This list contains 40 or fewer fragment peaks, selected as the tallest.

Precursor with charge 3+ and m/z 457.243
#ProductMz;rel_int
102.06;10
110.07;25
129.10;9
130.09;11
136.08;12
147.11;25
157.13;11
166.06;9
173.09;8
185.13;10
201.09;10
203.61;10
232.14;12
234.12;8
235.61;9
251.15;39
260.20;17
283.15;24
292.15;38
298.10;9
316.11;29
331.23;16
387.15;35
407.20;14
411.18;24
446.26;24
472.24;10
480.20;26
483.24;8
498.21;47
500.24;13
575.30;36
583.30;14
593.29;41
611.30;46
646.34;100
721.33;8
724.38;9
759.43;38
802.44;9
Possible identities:
1. IHC[Carbamidomethyl]SILAEDAIK, 0.99
Theoretical neutral mass: 1368.7071 Da; Bond coverage: 10 of 11; From protein: Iron-sulfur cluster assembly scaffold protein IscU (iscU, Q0KCH1); Residues: 104-115; Species: Cupriavidus necator; Measured neutral mass: 1368.707 Da; Order not fixed by the main ion series: I1-H2
Peak annotations: immonium E at 102.06, immonium H at 110.07, y1-18 at 129.10, y1-17 at 130.09, y1 at 147.11, LA-28 internal at 157.13, AE-28 internal at 173.09, LA internal at 185.13, AE internal at 201.09, b2 at 251.15, y2 at 260.20, HC[Carbamidomethyl] internal at 298.10, AED internal at 316.11, y3 at 331.23, AEDA internal at 387.15, b3 at 411.18, y4 at 446.26, b4-18 at 480.20, b4 at 498.21, y5 at 575.30, a5 at 583.30, b5-18 at 593.29, b5 at 611.30, y6 at 646.34, b6 at 724.38, y7 at 759.43

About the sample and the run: Organism: Cupriavidus necator H16. Conditions of this sample: strain: H16 (DSM 428); genome: GCA_000009285.2; material: whole cells; setting: chemostat steady state; medium: minimal medium, ammonium limitation (fructose carbon source); dilution rate: 0.20 per hour. Proteins were proteolysed with trypsin. Mass spectrometer: Q Exactive HF. Fragmentation method: HCD.